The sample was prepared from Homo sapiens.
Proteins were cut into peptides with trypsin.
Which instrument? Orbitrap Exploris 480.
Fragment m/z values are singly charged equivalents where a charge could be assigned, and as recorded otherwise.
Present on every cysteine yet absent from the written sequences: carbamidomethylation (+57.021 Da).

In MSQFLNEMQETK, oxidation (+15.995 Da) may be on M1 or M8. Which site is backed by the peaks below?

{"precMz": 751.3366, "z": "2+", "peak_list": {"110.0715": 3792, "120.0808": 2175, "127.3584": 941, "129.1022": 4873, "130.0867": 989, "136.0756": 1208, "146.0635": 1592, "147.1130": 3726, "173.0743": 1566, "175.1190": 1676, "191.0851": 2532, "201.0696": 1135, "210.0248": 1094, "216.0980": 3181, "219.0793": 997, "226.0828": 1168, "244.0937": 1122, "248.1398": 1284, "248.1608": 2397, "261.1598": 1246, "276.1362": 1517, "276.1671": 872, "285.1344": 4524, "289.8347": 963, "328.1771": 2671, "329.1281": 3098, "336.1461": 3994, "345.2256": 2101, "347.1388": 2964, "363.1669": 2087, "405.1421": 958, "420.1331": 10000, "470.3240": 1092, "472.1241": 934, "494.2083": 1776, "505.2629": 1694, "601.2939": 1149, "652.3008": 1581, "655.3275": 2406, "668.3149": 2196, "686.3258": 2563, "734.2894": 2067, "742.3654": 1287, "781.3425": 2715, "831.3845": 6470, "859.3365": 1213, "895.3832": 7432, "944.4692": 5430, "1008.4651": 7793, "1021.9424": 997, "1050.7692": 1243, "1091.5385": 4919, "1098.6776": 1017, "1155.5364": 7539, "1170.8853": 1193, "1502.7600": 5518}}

The assignment to M8 agrees with y7 at 895.3832, y8 at 1008.4651 and y9 at 1155.5364, while the assignment to M1 does not. M8 is the modified position, so the peptide reads MSQFLNEM(ox)QETK.

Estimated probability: 0.99
Fragment matches:
y1	147.1130
y2	248.1608
y4	505.2629
y5	652.3008
y6	781.3425
y7	895.3832
y8	1008.4651
y9	1155.5364
b2	219.0793
b3	347.1388
b4	494.2083
y1-H2O	129.1022
y1-NH3	130.0867
y7-CH4SO	831.3845
y8-CH4SO	944.4692
y9-CH4SO	1091.5385
b2-H2O	201.0696
b3-H2O	329.1281
a2	191.0851
int(SQF)	363.1669
int(EM(ox)Q)	405.1421
Imm-F	120.0808